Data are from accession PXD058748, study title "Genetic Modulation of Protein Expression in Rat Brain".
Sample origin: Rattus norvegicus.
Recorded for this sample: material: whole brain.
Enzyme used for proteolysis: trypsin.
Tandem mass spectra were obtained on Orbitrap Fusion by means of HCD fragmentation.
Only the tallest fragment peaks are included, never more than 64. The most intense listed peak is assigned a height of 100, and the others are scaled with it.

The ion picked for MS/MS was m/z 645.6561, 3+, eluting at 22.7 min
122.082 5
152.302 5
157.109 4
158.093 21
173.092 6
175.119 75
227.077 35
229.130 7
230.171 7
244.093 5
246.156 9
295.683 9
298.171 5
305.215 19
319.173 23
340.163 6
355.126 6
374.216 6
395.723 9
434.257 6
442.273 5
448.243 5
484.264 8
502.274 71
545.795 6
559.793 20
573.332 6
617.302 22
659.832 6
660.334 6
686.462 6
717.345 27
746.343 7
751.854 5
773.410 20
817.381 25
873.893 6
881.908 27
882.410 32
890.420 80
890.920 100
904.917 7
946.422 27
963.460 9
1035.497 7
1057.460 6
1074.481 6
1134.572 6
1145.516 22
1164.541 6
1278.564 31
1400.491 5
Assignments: 175.119 [y1], 246.156 [y2], 374.216 [y3], 502.274 [y4], 617.302 [y5], 746.343 [y6], 817.381 [y7], 946.422 [y8], 1074.481 [y9], 1145.516 [y10], 434.257 [b1], 295.683 [b2^2], 395.723 [b4^2], 559.793 [b7^2], 659.832 [b9^2], 717.345 [b10^2], 157.109 [y1-H2O], 158.093 [y1-NH3], 229.130 [y2-NH3], 484.264 [y4-H2O], 1057.460 [y9-NH3], 573.332 [b2-NH3], 773.410 [b4-NH3], 244.093 [int. DQ], 305.215 [tag ion], 660.334 [b9^2 isotope]
First choice: [+304.2071]-ERAEAQEAEDQQAR [0.99]
Mods: a TMTpro tag on the N-terminus
Elemental formula: C71[13C]7H128N24[15N]2O31
Cleavages seen: 12 of 13
Source protein: Proprotein convertase subtilisin/kexin type 1 inhibitor (Pcsk1n, A0ABK0LIQ8)
Organism: Rattus norvegicus
Measured neutral mass: 1933.946 Da
Order taken from the database: A3-E4